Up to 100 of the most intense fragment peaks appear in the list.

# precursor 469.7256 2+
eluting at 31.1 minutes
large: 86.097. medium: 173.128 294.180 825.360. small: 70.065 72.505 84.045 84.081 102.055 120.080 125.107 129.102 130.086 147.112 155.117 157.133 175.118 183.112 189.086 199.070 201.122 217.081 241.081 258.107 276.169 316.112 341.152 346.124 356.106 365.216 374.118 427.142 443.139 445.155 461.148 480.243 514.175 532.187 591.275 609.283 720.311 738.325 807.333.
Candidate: LSEEDAFK
Confidence in the match: confident
Chemical formula: C41H63N9O16 | Theoretical neutral mass: 937.4393 Da | Explained intensity: 90% | Source protein: ANTAR domain-containing protein (NITMOv2_1249, A0A0K2GAP7) | Taxon: Nitrospira moscoviensis | Measured neutral mass: 937.437 Da
Fragment matches: 84.05 = imm(E-H2O) | 84.08 = imm(K-NH3) | 86.10 = imm(L/I) | 102.06 = imm(E) | 120.08 = imm(F) | 129.10 = y(1)-H2O | 130.09 = y(1)-NH3 | 147.11 = y(1) | 173.13 = a(2) | 183.11 = b(2)-H2O | 189.09 = internal SE-CO | 199.07 = internal SE-H2O | 201.12 = b(2) | 217.08 = internal SE | 276.17 = y(2)-H2O | 294.18 = y(2) | 316.11 = internal EDA | 346.12 = internal SEE | 356.11 = internal EED-H2O | 365.22 = y(3) | 374.12 = internal EED | 445.16 = internal EEDA | 461.15 = internal SEED | 480.24 = y(4) | 591.28 = y(5)-H2O | 609.28 = y(5) | 720.31 = y(6)-H2O | 738.33 = y(6) | 825.36 = y(7)

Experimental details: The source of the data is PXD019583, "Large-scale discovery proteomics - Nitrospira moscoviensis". The sample material stems from Nitrospira moscoviensis. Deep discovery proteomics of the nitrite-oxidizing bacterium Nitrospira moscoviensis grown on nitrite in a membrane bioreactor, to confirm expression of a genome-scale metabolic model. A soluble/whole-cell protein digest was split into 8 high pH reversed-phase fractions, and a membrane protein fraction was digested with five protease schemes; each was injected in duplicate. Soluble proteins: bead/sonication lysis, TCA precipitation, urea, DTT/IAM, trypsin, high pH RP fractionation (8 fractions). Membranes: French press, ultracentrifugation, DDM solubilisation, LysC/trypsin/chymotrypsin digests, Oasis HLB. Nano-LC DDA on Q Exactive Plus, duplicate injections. Sample conditions: run type: fraction series; strain: M-1; genome: NZ_CP011801.1; material: cells; medium: NOB mineral salts medium with nitrite; setting: membrane bioreactor, steady state; extract: soluble protein fraction, high pH reversed-phase fractionated; fraction: high pH fraction 1. The digest was prepared with trypsin.